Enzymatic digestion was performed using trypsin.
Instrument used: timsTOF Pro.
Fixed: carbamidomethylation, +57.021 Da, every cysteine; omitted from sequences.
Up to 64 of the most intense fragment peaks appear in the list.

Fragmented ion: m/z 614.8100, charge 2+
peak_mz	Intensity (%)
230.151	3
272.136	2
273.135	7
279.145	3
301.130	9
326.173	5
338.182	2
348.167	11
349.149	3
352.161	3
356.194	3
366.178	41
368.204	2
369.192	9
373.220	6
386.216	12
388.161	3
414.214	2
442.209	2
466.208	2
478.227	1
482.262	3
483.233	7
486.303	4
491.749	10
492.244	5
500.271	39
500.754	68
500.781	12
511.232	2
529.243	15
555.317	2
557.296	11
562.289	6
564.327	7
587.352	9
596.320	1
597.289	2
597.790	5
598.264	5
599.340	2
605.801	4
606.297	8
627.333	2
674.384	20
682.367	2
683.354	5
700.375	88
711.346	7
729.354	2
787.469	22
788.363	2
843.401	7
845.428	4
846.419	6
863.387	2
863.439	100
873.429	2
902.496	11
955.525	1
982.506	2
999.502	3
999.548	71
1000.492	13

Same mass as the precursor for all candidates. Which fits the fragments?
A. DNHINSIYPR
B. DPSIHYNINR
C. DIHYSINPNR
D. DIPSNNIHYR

Candidate C. Count the b and y ions that match: 3 for A, 1 for B, 10 for C and 5 for D.

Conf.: 0.99
Ions assigned: 386.216 (y3 +PNR) | 700.375 (y6 +SIN) | 863.439 (y7 +Y) | 1000.492 (y8 +H) | 500.754 (y8++) | 557.296 (y9++ +I) | 366.178 (b3 +DIH) | 529.243 (b4 +Y) | 729.354 (b6 +SI) | 843.401 (b7 +N) | 272.136 (y2-NH3) | 368.204 (y3-H2O) | 369.192 (y3-NH3) | 483.233 (y4-NH3) | 596.320 (y5-NH3) | 682.367 (y6-H2O) | 683.354 (y6-NH3) | 845.428 (y7-H2O) | 846.419 (y7-NH3) | 491.749 (y8-H2O++) | 492.244 (y8-NH3++) | 348.167 (b3-H2O) | 511.232 (b4-H2O) | 598.264 (b5-H2O) | 711.346 (b6-H2O) | 338.182 (a3) | 605.801 (parent-H2O++) | 606.297 (parent-NH3++) | 273.135 (internal HY-CO) | 301.130 (internal HY) | 388.161 (internal HYS) | 414.214 (internal IHY) | 478.227 (internal YSIN)
Further peaks fit a co-eluting peptide: TKPDLSTLPTR, 2+, precursor 614.85. Ions: 230.151 (b2) | 373.220 (y3) | 486.303 (y4) | 555.317 (b5) | 587.352 (y5) | 674.384 (y6) | 787.469 (y7) | 902.496 (y8) | 999.548 (y9)